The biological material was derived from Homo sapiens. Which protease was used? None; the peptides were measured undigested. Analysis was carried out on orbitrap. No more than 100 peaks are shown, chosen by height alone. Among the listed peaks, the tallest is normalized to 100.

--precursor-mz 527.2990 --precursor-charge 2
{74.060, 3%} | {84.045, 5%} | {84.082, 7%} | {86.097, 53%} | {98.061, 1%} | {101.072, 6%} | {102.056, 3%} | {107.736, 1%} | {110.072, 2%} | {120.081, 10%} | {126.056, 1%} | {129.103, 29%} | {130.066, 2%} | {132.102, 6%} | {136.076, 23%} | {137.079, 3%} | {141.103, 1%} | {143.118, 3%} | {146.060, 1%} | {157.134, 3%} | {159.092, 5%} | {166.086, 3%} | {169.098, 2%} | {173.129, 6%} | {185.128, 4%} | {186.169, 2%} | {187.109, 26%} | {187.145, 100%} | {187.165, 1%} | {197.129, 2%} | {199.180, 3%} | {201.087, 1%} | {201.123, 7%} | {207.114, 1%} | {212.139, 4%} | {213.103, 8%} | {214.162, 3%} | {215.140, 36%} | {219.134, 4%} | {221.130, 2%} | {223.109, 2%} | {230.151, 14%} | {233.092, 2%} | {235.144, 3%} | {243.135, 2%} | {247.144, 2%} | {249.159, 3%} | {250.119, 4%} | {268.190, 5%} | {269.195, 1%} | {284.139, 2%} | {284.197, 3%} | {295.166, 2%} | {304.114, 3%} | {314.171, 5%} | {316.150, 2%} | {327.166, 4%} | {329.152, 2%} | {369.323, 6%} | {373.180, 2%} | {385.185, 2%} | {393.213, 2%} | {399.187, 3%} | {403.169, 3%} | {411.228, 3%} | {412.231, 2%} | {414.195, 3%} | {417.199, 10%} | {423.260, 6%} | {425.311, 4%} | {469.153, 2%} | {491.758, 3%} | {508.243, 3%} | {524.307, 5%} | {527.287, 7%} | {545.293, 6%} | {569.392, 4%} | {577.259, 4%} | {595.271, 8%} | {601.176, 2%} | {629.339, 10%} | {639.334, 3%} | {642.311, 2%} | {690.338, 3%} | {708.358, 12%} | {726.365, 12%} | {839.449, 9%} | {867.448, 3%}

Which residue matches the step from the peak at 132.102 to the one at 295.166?
Measured gap 163.064 versus residue mass 163.063: a match to tyrosine (Y).

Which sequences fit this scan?
TLLSDTKYL
Match confidence: confident

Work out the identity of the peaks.
187.145: a2+
86.097: immonium L/I
215.140: b2+
136.076: immonium Y
230.151: int(TK)
726.365: y6+
708.358: y6-H2O+
417.199: int(LSDT)
839.449: y7+
84.082: immonium K-NH3
201.123: int(LS)
173.129: int(LS-CO)
132.102: y1+
423.260: y3+
524.307: y4+
212.139: int(TK-H2O)
411.228: y7-H2O++
508.243: int(DTKY)
137.079: immonium Y isotope
74.060: a1+
304.114: int(SDT)
639.334: y5+
295.166: y2+
393.213: int(TKY)
316.150: int(LSD)
197.129: b2-H2O+

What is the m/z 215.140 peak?
Ion b2+ is the peak at m/z 215.140: the first 2 residues (TL), charge 1+.

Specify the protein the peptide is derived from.
Importin-7 (IPO7, O95373), residues 707 to 715.